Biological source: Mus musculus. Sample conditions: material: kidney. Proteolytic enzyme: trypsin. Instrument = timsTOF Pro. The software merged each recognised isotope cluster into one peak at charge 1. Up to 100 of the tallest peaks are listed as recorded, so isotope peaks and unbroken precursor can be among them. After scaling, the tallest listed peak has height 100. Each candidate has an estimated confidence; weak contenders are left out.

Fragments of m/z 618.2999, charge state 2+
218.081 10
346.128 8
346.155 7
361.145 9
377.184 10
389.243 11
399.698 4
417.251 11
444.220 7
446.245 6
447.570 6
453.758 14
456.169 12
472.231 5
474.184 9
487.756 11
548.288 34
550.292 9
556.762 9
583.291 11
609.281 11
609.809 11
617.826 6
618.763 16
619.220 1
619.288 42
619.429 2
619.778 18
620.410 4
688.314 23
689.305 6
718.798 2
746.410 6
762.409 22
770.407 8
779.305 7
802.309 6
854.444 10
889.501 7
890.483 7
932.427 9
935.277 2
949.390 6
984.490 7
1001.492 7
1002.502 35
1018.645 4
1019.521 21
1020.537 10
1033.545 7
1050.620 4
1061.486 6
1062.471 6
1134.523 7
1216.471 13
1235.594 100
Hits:
- SEEQK[hydroxyisobutyryl]MIER	highly likely, 90%
Mods: hydroxyisobutyrylation on K5
Elemental formula: C50H86N14O20S
Error: -0.9 ppm
Explained intensity: 46%
From protein: Mitochondrial import inner membrane translocase subunit Tim22 (Timm22, Q9CQ85)
Location: 56-64
Order taken from the database: S1-E2
Assigned peaks: 1235.594 is prec | 1002.502 is y7-NH3 | 548.288 is y4 | 688.314 is b5 | 762.409 is y5 | 1019.521 is y7 | 456.169 is b4-H2O | 417.251 is y3 | 932.427 is b7 | 474.184 is b4 | 346.128 is b3 | 1001.492 is y7-H2O | 890.483 is y6 | 1061.486 is b8